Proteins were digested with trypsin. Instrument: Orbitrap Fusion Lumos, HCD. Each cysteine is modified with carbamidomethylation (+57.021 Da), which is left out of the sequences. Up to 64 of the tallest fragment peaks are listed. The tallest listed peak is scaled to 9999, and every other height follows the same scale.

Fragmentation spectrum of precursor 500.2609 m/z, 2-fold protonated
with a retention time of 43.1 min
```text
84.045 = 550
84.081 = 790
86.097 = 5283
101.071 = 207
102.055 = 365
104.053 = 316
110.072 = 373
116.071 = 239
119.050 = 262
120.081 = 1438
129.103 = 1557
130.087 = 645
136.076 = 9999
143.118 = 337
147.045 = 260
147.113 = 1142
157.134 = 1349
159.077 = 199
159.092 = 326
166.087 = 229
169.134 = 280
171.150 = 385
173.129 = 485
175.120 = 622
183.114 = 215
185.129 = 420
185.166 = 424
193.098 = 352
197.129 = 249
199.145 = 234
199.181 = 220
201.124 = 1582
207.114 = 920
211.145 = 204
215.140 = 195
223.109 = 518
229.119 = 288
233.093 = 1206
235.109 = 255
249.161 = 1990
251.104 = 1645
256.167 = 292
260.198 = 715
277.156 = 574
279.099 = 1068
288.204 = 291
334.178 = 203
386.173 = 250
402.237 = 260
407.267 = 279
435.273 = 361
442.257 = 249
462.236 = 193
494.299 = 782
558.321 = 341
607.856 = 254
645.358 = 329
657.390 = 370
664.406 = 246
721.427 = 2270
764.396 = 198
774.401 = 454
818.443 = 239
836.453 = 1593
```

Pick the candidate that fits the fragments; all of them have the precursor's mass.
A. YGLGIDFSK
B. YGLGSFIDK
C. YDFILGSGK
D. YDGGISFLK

D, YDGGISFLK. Matched b and y ions by option: 3 for A, 3 for B, 4 for C and 8 for D.

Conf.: near certain, 99%
Matched peaks: 136.076 immonium Y, 86.097 immonium L/I, 721.427 y(7), 251.104 a(2), 836.453 y(8), 201.124 int(IS), 129.103 y(1)-H2O, 120.081 immonium F, 147.113 y(1), 279.099 b(2), 207.114 int(SF-CO), 84.081 immonium K-NH3, 494.299 y(4), 260.198 y(2), 130.087 y(1)-NH3, 173.129 int(IS-CO), 407.267 y(3), 235.109 int(SF), 664.406 y(6), 818.443 y(8)-H2O, 183.114 int(IS-H2O)